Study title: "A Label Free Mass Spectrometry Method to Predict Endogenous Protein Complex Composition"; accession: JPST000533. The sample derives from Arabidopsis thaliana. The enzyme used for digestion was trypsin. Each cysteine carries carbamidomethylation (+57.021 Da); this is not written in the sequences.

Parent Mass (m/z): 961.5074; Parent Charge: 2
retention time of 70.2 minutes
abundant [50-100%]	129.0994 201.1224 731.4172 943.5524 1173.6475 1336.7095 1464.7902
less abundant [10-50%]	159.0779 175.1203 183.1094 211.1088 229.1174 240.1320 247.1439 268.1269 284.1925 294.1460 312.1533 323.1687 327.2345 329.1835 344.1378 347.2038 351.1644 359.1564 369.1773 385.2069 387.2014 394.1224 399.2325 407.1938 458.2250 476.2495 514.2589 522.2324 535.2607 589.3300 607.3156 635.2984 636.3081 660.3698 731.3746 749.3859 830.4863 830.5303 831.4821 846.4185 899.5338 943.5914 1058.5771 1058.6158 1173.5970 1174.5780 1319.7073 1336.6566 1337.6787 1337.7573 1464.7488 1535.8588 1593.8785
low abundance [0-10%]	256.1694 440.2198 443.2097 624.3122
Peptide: EVTGAKYDDLVAAIETAR (99%)
Modifications: none
Chemical formula: C83H136N22O30
Theoretical neutral mass: 1920.9793 Da
Precursor error: +10.9 ppm
Cleavages seen: 13 of 17
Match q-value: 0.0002
Assignments:
159.0779 → internal TG
175.1203 → y1
201.1224 → a2
211.1088 → b2-H2O
229.1174 → b2
312.1533 → b3-H2O
329.1835 → internal VTGA
347.2038 → y3
369.1773 → b4-H2O
385.2069 → internal AAIE
394.1224 → internal YDD
407.1938 → internal KYD
440.2198 → b5-H2O
458.2250 → b5
476.2495 → y4
589.3300 → y5
660.3698 → y6
731.3746 → b7-H2O
731.4172 → y7
749.3859 → b7
830.4863 → y8
943.5524 → y9
1058.5771 → y10
1173.5970 → y11
1174.5780 → b11-NH3
1336.6566 → y12
1464.7488 → y13